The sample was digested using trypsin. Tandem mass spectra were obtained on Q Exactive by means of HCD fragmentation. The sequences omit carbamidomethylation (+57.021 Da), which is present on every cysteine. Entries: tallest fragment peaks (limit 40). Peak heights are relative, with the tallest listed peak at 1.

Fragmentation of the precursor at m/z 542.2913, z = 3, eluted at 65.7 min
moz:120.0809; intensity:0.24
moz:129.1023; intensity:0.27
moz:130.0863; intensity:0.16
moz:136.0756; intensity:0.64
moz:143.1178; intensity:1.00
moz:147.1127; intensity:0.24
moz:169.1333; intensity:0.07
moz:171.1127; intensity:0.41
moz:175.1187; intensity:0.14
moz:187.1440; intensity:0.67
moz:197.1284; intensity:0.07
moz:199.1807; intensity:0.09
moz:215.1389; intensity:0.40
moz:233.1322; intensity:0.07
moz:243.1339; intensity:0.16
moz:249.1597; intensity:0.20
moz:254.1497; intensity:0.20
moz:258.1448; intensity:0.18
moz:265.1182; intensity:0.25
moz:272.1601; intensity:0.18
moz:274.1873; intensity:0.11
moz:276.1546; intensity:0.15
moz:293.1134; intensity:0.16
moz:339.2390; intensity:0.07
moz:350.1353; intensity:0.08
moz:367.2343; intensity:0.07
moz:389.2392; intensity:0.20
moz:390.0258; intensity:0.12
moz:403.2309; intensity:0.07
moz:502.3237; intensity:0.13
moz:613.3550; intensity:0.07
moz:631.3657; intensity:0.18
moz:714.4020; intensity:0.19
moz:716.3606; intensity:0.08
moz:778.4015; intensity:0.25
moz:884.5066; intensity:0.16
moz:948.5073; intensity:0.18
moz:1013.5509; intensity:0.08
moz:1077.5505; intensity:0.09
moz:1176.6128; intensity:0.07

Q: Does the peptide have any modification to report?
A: Yes (oxidation on M9).

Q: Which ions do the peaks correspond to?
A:
129.1023 y1-H2O
130.0863 y1-NH3
136.0756 Y immonium
143.1178 a2
147.1127 y1
171.1127 b2
187.1440 LT-CO internal
197.1284 LT-H2O internal
215.1389 LT internal
243.1339 EL internal
254.1497 b3-H2O
258.1448 y2-H2O
265.1182 YE-CO internal
272.1601 b3
276.1546 y2
293.1134 YE internal
350.1353 YEG internal
367.2343 b4-H2O
389.2392 y3
502.3237 y4
613.3550 y5-H2O
631.3657 y5
714.4020 y6-CH4SO
716.3606 b7-H2O
778.4015 y6
884.5066 y8-CH4SO
948.5073 y8
1013.5509 y9-CH4SO
1077.5505 y9
1176.6128 y10-CH4SO

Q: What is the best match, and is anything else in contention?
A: GLTLYEGLM[+15.9949]ELLEK
Estimated confidence: 99%

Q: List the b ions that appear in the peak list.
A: b2 and b3.

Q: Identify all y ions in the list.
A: y1, y2, y3, y4, y5, y6, y8 and y9.

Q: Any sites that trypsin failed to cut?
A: Missed cleavages: none.